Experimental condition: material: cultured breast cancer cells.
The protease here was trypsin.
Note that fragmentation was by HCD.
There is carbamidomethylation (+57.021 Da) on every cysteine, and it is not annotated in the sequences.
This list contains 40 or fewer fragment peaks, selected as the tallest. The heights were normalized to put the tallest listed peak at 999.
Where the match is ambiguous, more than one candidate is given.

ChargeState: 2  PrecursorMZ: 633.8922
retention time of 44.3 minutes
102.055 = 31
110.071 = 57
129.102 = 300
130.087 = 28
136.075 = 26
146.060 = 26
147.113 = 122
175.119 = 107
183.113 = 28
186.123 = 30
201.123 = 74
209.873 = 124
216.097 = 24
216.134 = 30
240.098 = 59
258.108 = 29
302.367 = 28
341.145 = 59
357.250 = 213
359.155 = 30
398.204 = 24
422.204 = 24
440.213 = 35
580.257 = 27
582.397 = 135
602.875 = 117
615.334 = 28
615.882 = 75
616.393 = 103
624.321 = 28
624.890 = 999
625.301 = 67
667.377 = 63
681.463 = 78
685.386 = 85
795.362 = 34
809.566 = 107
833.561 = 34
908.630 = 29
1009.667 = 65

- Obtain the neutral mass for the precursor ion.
  Neutral mass: 1265.770 Da; formula: (m/z − 1.00728) × 2.

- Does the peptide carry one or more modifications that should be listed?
  Yes. On the peptide: acetylation on the N-terminus.

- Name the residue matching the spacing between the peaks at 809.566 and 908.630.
  Taking the difference yields 99.064, in agreement with valine (V), residue mass 99.068.

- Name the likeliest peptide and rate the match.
  (+42.01)-TNTVKVPKPIK (very high)

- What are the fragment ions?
  y1 = 147.113; y3 = 357.250; y5 = 582.397; y6 = 681.463; y7 = 809.566; y8 = 908.630; y9 = 1009.667; b2 = 258.108; b3 = 359.155; b6 = 685.386; y1-18 = 129.102; y1-17 = 130.087; b2-18 = 240.098; b3-18 = 341.145; b4-18 = 440.213; b6-18 = 667.377; prec-18(2+) = 624.890; int. TV-18 = 183.113; int. TV = 201.123; int. NT = 216.097

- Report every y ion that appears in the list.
  y1, y3, y5, y6, y7, y8 and y9.

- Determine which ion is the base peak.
  mz=624.890; ion=prec-18(2+); description=the whole peptide after loss of water

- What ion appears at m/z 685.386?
  Peak at m/z 685.386, assigned b6: the first 6 residues (TNTVKV), charge 1+.

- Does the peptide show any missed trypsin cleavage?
  Missed cleavage count: 1; located after K5.